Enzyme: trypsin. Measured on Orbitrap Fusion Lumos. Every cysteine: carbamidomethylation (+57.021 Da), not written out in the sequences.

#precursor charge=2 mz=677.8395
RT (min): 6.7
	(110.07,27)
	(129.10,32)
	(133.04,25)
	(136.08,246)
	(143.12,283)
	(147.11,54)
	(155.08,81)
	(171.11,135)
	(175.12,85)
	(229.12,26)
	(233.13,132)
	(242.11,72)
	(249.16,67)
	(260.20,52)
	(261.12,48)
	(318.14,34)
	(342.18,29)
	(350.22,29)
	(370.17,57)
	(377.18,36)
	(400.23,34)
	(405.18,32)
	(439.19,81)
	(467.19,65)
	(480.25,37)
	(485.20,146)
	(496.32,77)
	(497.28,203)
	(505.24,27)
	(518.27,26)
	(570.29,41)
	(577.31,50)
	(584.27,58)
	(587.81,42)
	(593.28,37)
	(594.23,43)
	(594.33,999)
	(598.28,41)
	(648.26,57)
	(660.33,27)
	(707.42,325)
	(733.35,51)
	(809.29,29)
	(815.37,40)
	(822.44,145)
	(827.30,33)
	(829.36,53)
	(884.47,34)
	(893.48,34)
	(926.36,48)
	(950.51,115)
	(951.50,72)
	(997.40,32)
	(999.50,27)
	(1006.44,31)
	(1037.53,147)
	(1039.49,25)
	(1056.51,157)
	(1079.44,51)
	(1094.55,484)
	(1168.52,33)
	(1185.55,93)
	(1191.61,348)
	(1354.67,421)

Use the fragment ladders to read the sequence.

Precursor m/z 677.8395 at 2+ works out to 1353.664 Da neutral mass.

Take water plus a proton (19.018) as the start and read the y series from the C-terminus:
y1 175.12: +156.10 = R
y3 400.23: +225.11 = a gap that may be P + Q (this step gives no order)
y4 497.28: +97.05 = P
y5 594.33: +97.05 = P
y6 707.42: +113.09 = L/I
y7 822.44: +115.02 = D
y8 893.48: +71.04 = A
y9 950.51: +57.03 = G
y10 1037.53: +87.02 = S
y11 1094.55: +57.02 = G
y12 1191.61: +97.06 = P
Remaining mass between the last y ion and MH+: 163.06 = Y

Take a proton (1.007) as the start and read the b series from the N-terminus:
b2 261.12: +260.11 = a gap that may be L/I + M(+15.99), or P + Y (this step gives no order)
b3 318.14: +57.02 = G
b4 405.18: +87.04 = S
b 648.26: +243.08 = a gap that may be D + Q, or E + N (this step gives no order)

What the steps support is YPGSGADLPP{225.11}R; they leave the rest open. L is written for L/I.

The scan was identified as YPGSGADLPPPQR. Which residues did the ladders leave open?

225.11 Da is PQ, whose residues add up to 225.111.
Whole peptide: calculated 1353.668 Da, measured 1353.664.

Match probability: 0.99
Annotated peaks:
136.08,Y immonium
155.08,int. PG
175.12,y(1)+
229.12,int. DL
233.13,a(2)+
242.11,int. PGS
261.12,b(2)+
318.14,b(3)+
370.17,int. PGSGA
377.18,a(4)+
400.23,y(3)+
405.18,b(4)+
480.25,y(4)-NH3+
485.20,int. PGSGAD
497.28,y(4)+
577.31,y(5)-NH3+
594.33,y(5)+
648.26,b(7)+
707.42,y(6)+
822.44,y(7)+
893.48,y(8)+
950.51,y(9)+
1037.53,y(10)+
1094.55,y(11)+
1191.61,y(12)+
1354.67,precursor+